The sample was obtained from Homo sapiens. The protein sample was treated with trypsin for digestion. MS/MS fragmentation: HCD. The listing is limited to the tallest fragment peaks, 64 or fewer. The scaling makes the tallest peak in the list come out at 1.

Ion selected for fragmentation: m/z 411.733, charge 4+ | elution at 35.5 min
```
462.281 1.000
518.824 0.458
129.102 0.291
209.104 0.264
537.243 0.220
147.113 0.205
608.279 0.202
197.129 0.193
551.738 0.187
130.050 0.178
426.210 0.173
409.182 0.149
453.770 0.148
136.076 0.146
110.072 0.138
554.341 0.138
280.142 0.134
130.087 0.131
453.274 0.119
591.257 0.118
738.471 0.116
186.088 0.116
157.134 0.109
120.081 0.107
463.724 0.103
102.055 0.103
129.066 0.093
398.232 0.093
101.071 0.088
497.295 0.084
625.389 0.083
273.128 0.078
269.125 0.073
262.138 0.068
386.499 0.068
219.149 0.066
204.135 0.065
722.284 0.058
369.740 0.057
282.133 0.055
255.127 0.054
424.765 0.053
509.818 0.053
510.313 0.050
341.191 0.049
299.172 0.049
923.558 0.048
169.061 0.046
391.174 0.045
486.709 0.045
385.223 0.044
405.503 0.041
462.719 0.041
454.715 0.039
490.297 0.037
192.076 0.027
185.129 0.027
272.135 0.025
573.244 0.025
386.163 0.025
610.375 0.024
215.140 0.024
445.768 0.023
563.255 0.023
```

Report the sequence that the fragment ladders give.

Charge 4+ and m/z 411.733 put the neutral mass of the precursor at 1642.903 Da.

The y-ion series, read from the C-terminus, with a start of 19.018 (water plus a proton):
y1 147.113: +128.095 = K
y2 204.135: +57.022 = G
y3 341.191: +137.056 = H
y4 497.295: +156.104 = R
y5 625.389: +128.094 = K
y6 738.471: +113.082 = L/I
y8 923.558: +185.087 = perhaps A + N, or G + Q (order unknown)
Interval from the last y ion to the full peptide (MH+): 720.35 = a gap, not read here

b series, read from the N-terminus, beginning at a proton (1.007):
b2 209.104: +208.097 = perhaps A + H (order unknown)
b3 280.142: +71.038 = A
b4 409.182: +129.040 = E
b5 537.243: +128.061 = Q
b6 608.279: +71.036 = A

The complement of y 923.558 lies 113.08 from b 608.279: L/I

What the steps support is {208.097}AEQAL{185.087}LKRHGK; they leave the rest open. L is written for L/I.

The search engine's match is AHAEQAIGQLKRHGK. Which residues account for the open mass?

Gap 208.097 -> AH (208.096)
Gap 185.087 -> GQ (185.080)
Calculated mass 1642.902 Da; observed 1642.903 Da.

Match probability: 99%
Identified fragments: Imm-Q 101.071 | Imm-E 102.055 | Imm-H 110.072 | y1-H2O 129.102 | y1-NH3 130.087 | y1 147.113 | int AI-CO 157.134 | int AI 185.129 | int GQ 186.088 | y2 204.135 | b2 209.104 | b5++ 269.125 | b3 280.142 | int IGQ 299.172 | y3 341.191 | y6++ 369.740 | b4-H2O 391.174 | b4 409.182 | y8-NH3++ 453.770 | y8++ 462.281 | y4 497.295 | y9-NH3++ 510.313 | y9++ 518.824 | b5 537.243 | y10++ 554.341 | b6-NH3 591.257 | b6 608.279 | y5 625.389 | y6 738.471 | y8 923.558